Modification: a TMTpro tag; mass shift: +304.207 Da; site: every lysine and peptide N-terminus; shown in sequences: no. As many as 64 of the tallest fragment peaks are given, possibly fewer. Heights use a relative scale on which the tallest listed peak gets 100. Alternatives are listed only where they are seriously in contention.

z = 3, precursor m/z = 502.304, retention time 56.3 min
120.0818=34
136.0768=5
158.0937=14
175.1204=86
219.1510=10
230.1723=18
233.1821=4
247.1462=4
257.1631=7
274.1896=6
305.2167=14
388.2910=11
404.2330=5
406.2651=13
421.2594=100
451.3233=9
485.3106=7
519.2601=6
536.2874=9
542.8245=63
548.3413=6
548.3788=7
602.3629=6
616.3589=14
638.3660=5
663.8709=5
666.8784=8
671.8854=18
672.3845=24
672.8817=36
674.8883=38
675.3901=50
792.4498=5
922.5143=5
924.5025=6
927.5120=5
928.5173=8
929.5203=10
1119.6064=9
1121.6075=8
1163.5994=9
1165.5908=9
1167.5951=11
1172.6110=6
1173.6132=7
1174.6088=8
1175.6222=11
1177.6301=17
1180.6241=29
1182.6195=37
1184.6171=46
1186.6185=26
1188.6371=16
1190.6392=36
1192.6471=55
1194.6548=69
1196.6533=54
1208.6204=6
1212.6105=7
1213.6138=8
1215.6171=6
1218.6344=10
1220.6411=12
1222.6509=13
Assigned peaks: 421.2594 is y3; 175.1204 is y1; 542.8245 is b4(2+); 120.0818 is immonium F; 616.3589 is b5(2+); 158.0937 is y1-NH3; 305.2167 is whole tag; 406.2651 is b1; 536.2874 is y4; 257.1631 is y2-NH3; 485.3106 is b3(2+); 519.2601 is y4-NH3; 274.1896 is y2; 404.2330 is y3-NH3
Shortlist:
  TMKDFVR (confidence 0.98)
Modifications: only the fixed ones
Share of listed intensity explained: 31%
Bond coverage: 5 of 6
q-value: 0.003
Protein match: Tectonin beta-propeller repeat-containing protein 1 (Tecpr1, Q80VP0)

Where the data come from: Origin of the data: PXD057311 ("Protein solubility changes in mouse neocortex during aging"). Sample from Mus musculus. enzyme=trypsin. The measurements used Orbitrap Exploris 480 as the mass spectrometer and HCD for fragmentation.